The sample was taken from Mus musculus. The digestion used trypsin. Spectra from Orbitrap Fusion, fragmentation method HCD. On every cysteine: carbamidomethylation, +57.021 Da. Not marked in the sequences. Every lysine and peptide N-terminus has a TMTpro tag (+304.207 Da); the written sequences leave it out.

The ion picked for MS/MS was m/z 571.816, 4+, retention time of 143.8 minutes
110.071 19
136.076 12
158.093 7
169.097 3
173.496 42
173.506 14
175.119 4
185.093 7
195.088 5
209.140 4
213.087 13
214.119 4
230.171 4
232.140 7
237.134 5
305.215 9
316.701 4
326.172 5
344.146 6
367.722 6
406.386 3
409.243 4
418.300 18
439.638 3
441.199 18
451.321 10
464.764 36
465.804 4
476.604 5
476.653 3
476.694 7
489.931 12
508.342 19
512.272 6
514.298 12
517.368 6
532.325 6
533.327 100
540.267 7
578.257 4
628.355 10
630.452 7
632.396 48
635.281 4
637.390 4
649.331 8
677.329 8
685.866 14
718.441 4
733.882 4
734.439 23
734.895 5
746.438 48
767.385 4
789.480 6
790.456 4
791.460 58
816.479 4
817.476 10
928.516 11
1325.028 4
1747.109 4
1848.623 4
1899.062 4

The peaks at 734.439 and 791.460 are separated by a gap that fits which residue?
It works out to 57.021, which fits glycine (G) (residue mass 57.021).

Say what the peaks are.
b2 533.327
y5 791.460
b3 632.396
b4 746.438
y6++ 464.764
y4 734.439
imm H 110.071
y2 508.342
b1 418.300
internal PDID 441.199
y10++ 685.866
internal PD 213.087
y11+++ 489.931
y7++ 514.298
y6 928.516
b5 817.476
y1 451.321
y9++ 628.355
cleaved tag 305.215
internal PDIDVH 677.329
internal PDIDV 540.267
internal PD-CO 185.093
a5 789.480
y4++ 367.722
internal DID 344.146
internal VH 237.134
internal PDI 326.172
internal HG 195.088
y3 637.390
internal VN 214.119
internal VH-CO 209.140
a4 718.441
internal AP 169.097

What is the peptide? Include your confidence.
LDVNAPDIDVHGPEGK
Confidence: 0.99